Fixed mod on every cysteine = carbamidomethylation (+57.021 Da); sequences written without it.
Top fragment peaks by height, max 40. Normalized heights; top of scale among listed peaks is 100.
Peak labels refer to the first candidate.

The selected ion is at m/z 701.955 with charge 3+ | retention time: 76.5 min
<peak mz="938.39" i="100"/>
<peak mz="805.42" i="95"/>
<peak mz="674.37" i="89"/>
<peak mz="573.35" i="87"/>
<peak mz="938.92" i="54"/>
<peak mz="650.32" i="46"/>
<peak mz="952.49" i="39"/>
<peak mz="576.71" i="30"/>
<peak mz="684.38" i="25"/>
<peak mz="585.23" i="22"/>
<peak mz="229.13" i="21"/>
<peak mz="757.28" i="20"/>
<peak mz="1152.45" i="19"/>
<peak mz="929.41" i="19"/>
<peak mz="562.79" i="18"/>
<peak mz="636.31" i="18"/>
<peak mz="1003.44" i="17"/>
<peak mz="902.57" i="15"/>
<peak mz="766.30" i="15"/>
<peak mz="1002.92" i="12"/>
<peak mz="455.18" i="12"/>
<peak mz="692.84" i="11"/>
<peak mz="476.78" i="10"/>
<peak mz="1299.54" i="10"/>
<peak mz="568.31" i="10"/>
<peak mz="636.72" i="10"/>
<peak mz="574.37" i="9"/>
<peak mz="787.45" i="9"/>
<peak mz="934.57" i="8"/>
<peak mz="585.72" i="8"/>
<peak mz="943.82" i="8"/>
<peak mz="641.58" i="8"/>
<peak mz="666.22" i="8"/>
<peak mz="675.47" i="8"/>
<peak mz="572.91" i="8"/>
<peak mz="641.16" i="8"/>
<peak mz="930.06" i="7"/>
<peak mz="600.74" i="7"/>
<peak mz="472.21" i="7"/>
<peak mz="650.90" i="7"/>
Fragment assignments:
573.35 → y5
674.37 → y6 +T
805.42 → y7 +M
952.49 → y8 +F
476.78 → y8++
938.39 → y15++
1002.92 → y16++ +E
229.13 → b2 +VE
1152.45 → b9
576.71 → b9++
1299.54 → b10 +F
650.32 → b10++
766.30 → b12++ +MT
943.82 → b15++ +PEE
787.45 → y7-H2O
929.41 → y15-H2O++
641.16 → b10-H2O++
757.28 → b12-H2O++
574.37 → y5 isotope
675.47 → y6 isotope
Top hit: VEDDCDRDFFMTPEEAK (90%)
Modified residues: only the fixed ones | Chemical formula: C88H130N22O34S2 | Intensity explained: 70% | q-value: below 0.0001 | Source protein: ATP-dependent Clp protease proteolytic subunit (AB1Y20_013127, A0AB34IKN6) | Protein positions: 239-255 | Organism: Prymnesium parvum

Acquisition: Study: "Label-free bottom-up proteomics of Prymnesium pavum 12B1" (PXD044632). This sample is of Prymnesium parvum origin. Conditions of this sample: strain: 12B1; material: lyophilized cell pellet; extract: tryptic peptides (urea/SDS lysate). Protease for the digest: trypsin. Mass spectrometer: Orbitrap Fusion. Fragmentation method: CID. Fragment masses are of low resolution, good to about 0.5 m/z.